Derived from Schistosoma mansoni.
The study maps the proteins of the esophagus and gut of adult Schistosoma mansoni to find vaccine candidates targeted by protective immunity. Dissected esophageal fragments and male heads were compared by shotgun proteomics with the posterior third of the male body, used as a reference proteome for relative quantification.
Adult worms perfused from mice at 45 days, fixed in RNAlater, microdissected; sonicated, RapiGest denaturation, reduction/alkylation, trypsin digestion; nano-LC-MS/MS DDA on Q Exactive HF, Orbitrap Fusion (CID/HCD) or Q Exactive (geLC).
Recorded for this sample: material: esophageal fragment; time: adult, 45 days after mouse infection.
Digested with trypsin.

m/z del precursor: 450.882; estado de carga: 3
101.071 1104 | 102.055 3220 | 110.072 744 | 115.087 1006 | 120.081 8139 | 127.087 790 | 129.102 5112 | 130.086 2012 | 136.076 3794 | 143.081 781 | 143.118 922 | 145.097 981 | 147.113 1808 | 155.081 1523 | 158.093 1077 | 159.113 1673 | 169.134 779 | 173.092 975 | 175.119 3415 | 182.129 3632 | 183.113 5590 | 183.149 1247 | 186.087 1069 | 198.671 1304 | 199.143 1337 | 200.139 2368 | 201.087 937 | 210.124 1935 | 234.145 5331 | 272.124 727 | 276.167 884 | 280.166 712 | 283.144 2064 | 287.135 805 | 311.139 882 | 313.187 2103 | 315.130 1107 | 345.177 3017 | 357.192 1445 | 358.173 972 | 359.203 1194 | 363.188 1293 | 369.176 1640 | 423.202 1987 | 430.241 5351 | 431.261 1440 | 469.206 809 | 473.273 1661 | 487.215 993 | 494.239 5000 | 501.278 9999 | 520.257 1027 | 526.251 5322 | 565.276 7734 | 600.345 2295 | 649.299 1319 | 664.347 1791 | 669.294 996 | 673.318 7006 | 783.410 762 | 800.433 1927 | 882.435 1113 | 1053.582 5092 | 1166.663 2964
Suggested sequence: ATNAEAEVAAM[Oxidation]TR
Match probability: 0.99
Modifications: oxidation on M11; Explained intensity: 37%; Bond coverage: 10 of 12; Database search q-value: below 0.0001; Neutral mass: 1349.624 Da
Fragment ions: 102.055 -> immonium E; 145.097 -> a2; 155.081 -> b2-H2O; 158.093 -> y1-NH3; 173.092 -> b2; 175.119 -> y1; 272.124 -> int AEA; 276.167 -> y2; 283.144 -> y5++; 287.135 -> b3; 315.130 -> int NAE; 358.173 -> b4; 359.203 -> y3-CH4SO; 423.202 -> y3; 430.241 -> y4-CH4SO; 469.206 -> b5-H2O; 487.215 -> b5; 494.239 -> y4; 501.278 -> y5-CH4SO; 565.276 -> y5; 600.345 -> y6-CH4SO; 664.347 -> y6